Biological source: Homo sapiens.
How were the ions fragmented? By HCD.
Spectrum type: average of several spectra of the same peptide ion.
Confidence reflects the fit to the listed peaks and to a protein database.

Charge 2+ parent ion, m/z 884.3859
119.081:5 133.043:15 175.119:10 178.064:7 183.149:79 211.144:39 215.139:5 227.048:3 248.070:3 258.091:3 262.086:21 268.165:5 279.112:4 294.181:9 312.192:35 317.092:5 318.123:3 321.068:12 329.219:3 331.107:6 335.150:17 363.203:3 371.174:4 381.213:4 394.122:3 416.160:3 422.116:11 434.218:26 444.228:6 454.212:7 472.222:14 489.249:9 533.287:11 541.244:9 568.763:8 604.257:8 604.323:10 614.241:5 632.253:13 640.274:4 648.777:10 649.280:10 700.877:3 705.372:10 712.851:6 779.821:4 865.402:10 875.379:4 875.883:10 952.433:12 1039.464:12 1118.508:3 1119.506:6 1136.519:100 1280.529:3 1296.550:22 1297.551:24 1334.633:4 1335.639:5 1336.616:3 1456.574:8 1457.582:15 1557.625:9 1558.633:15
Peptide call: PITC[+57.0215]C[+57.0215]PSSC[+57.0215]TAVVC[+57.0215]R
Estimated probability: 0.99
Mods: carbamidomethylation on C4, carbamidomethylation on C5, carbamidomethylation on C9 and carbamidomethylation on C14; Formula: C69H118N22O24S4
Ions assigned:
119.081 5 ?
133.043 15 imm. C(cam)
175.119 10 y1
178.064 7 ?
183.149 79 a2
211.144 39 b2
215.139 5 int(IT)
227.048 3 ?
248.070 3 int(SC[+57.0215])
258.091 3 int(C[+57.0215]P)
262.086 21 int(TC[+57.0215])
268.165 5 ?
279.112 4 ?
294.181 9 b3-H2O
312.192 35 b3
317.092 5 ?
318.123 3 y2-NH3
321.068 12 int(C[+57.0215]C[+57.0215])
329.219 3 ?
331.107 6 ?
335.150 17 y2
363.203 3 ?
371.174 4 ?
381.213 4 ?
394.122 3 ?
416.160 3 ?
422.116 11 int(TC[+57.0215]C[+57.0215])
434.218 26 y3
444.228 6 a4
454.212 7 b4-H2O
472.222 14 b4
489.249 9 ?
533.287 11 y4
541.244 9 ?
568.763 8 y10++
604.257 8 a5
604.323 10 y5
614.241 5 b5-H2O
632.253 13 b5
640.274 4 ?
648.777 10 y11++
649.280 10 y11++ iso1
700.877 3 ?
705.372 10 y6
712.851 6 ?
779.821 4 ?
865.402 10 y7
875.379 4 prec-H2O++
875.883 10 ?
952.433 12 y8
1039.464 12 y9
1118.508 3 y10-H2O
1119.506 6 ?
1136.519 100 y10
1280.529 3 ?
1296.550 22 y11
1297.551 24 y11 iso1
1334.633 4 ?
1335.639 5 ?
1336.616 3 ?
1456.574 8 y12
1457.582 15 ?
1557.625 9 y13
1558.633 15 y13 iso1